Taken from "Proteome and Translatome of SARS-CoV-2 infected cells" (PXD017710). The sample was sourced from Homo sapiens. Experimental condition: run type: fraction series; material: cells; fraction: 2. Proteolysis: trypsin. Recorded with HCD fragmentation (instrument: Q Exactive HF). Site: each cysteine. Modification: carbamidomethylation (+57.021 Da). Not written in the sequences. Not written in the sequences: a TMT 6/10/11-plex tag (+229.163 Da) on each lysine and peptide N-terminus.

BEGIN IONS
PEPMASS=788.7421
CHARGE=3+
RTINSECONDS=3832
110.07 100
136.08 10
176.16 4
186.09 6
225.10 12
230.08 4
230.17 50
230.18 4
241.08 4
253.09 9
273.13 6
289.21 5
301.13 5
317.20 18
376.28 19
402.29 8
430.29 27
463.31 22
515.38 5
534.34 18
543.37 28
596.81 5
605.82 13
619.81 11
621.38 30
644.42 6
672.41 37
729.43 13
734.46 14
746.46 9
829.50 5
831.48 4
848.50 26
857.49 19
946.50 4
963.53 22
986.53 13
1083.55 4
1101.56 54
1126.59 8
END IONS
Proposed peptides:
- SLLEGQEDHYN[Deamidated]NLSASK [95%]
Mods: deamidation on N11
Intensity explained: 94%
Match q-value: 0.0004
From protein: Keratin, type I cytoskeletal 19 (KRT19, P08727)
Taxon: Homo sapiens
Order taken from the database: none
Peak assignments: {"immonium H": 110.07, "immonium Y": 136.08, "int GQ": 186.09, "int DH-CO": 225.10, "int N[Deamidated]N": 230.08, "tag ion": 230.17, "int DH": 253.09, "int HY-CO": 273.13, "a1": 289.21, "int HY": 301.13, "b1": 317.20, "y1": 376.28, "a2": 402.29, "b2": 430.29, "y2": 463.31, "a3": 515.38, "y3": 534.34, "b3": 543.37, "b9²⁺": 619.81, "y4": 621.38, "a4": 644.42, "b4": 672.41, "b5": 729.43, "y5": 734.46, "a6": 829.50, "y6-NH3": 831.48, "y6": 848.50, "b6": 857.49, "y7-NH3": 946.50, "y7": 963.53, "b7": 986.53, "b8-H2O": 1083.55, "b8": 1101.56, "y8": 1126.59}